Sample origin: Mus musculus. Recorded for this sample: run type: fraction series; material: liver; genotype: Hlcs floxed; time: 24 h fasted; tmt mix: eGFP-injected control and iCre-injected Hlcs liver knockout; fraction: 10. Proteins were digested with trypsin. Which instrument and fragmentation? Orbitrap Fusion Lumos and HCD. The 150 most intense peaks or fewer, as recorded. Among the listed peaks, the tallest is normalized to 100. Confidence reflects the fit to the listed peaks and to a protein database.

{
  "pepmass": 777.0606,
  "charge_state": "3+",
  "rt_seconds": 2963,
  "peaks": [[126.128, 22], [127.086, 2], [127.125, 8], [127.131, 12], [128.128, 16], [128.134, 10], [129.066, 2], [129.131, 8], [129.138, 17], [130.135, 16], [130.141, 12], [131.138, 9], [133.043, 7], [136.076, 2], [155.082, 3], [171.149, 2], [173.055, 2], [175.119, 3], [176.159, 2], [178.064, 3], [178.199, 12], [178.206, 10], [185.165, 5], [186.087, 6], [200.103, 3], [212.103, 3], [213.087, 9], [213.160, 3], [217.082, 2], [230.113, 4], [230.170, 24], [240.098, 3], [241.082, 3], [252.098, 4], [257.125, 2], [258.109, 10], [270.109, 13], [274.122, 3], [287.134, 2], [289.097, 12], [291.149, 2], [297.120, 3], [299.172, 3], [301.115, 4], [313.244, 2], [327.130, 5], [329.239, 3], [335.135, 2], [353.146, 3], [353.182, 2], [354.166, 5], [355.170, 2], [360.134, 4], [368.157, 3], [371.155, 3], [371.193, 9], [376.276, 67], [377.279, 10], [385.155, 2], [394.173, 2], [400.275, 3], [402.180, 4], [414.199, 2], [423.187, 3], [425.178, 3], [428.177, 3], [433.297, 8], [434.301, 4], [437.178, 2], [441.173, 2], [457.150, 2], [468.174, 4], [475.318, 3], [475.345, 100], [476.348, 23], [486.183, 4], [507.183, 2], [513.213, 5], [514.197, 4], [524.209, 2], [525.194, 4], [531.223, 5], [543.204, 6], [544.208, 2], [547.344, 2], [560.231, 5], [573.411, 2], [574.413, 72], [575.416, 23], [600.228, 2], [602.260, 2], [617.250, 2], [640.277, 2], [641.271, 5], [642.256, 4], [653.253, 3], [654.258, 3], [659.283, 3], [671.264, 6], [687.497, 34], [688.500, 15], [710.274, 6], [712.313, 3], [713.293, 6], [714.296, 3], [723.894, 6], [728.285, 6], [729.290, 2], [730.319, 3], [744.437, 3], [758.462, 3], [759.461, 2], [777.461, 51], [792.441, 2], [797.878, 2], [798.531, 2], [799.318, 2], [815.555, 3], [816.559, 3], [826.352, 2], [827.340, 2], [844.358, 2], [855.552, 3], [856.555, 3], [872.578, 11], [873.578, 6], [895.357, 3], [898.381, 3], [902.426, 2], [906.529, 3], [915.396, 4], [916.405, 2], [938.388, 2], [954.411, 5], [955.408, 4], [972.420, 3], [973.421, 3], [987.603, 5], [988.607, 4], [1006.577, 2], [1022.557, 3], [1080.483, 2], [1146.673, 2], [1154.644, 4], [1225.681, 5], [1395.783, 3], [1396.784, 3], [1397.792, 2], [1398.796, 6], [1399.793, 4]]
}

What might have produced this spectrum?
QELC[+57.0215]QAGGAGPDGTDGQLVVK[+229.1629] (firm, 99%)

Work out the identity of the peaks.
reporter 126.128
GP-CO internal 127.086
reporter 127.125
reporter 127.131
reporter 128.128
reporter 128.134
AG internal 129.066
reporter 129.131
reporter 129.138
reporter 130.135
reporter 130.141
reporter 131.138
imm C(cam) 133.043
GP internal 155.082
DG internal 173.055
LV-CO internal 185.165
GQ internal 186.087
QA internal 200.103
PD internal 213.087
LV internal 213.160
TD internal 217.082
a2+ 230.113
whole tag 230.170
b2-H2O+ 240.098
b2-NH3+ 241.082
QAG internal 257.125
b2+ 258.109
GPD internal 270.109
LC[+57.0215] internal 274.122
C[+57.0215]Q internal 289.097
GQL internal 299.172
DGQ internal 301.115
GPDG internal 327.130
b3-H2O+ 353.182
b3-NH3+ 354.166
b3-NH3+ M+1 355.170
C[+57.0215]QA internal 360.134
PDGT internal 371.155
b3+ 371.193
y1+ 376.276
y1+ M+1 377.279
LC[+57.0215]Q internal 402.180
DGQL internal 414.199
y2+ 475.345
y2+ M+1 476.348
PDGTD internal 486.183
b4-H2O+ 513.213
b4-NH3+ 514.197
b4+ 531.223
PDGTDG internal 543.204
PDGTDG internal M+1 544.208
y3+ 574.413
y3+ M+1 575.416
b5-H2O+ 641.271
b5-NH3+ 642.256
b5+ 659.283
y4+ 687.497
y4+ M+1 688.500
b6-H2O+ 712.313
b6-NH3+ 713.293
b6-NH3+ M+1 714.296
b6+ 730.319
y5-NH3+ 798.531
y5+ 815.555
y5+ M+1 816.559
b8-H2O+ 826.352
b8-NH3+ 827.340
b8+ 844.358
y6-NH3+ 855.552
y6-NH3+ M+1 856.555
y6+ 872.578
y6+ M+1 873.578
b9-NH3+ 898.381
b9+ 915.396
b9+ M+1 916.405
b10-H2O+ 954.411
b10-H2O+ M+1 955.408
b10+ 972.420
b10+ M+1 973.421
y7+ 987.603
y7+ M+1 988.607

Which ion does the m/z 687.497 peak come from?
The identity of the m/z 687.497 peak is y4+: the last 4 residues (LVVK), charge 1+.

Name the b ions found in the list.
b2, b3, b4, b5, b6, b8, b9 and b10.